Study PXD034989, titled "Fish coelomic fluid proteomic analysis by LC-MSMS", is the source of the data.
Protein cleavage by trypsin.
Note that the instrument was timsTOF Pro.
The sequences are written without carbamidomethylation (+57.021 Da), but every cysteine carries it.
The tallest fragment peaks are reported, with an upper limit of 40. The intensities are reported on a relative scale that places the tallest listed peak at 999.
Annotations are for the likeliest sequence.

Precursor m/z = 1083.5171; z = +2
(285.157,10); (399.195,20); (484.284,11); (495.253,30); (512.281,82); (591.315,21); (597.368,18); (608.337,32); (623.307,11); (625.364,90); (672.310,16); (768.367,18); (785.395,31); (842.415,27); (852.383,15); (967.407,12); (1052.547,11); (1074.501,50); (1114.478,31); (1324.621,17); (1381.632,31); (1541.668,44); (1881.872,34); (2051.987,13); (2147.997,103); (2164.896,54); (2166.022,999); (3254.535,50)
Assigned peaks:
mz,ion
623.307,y5
852.383,y7 +ND
967.407,y8 +D
1114.478,y9 +F
1324.621,y11 +PI
1381.632,y12 +G
1541.668,y13 +C
1881.872,y16 +NLI
2051.987,y18 +GL
285.157,b3 +NGL
399.195,b4 +N
512.281,b5 +L
625.364,b6 +I
785.395,b7 +C
842.415,b8 +G
1052.547,b10 +PI
495.253,b5-NH3
608.337,b6-NH3
768.367,b7-NH3
484.284,a5
597.368,a6
1074.501,prec-H2O(2+)
2166.022,prec
Possible peptides:
  NGLNLICGPIFDNDYDGLR	confident
Molecular formula: C94H144N26O31S; Theoretical neutral mass: 2165.0212 Da; Mass error: -0.7 ppm; Protein: Ectonucleotide pyrophosphatase/phosphodiesterase 2 (enpp2, A0A8C7RPN8); Residues whose order the peaks leave open: G2-L3, P9-I10, N13-D14, Y15-R19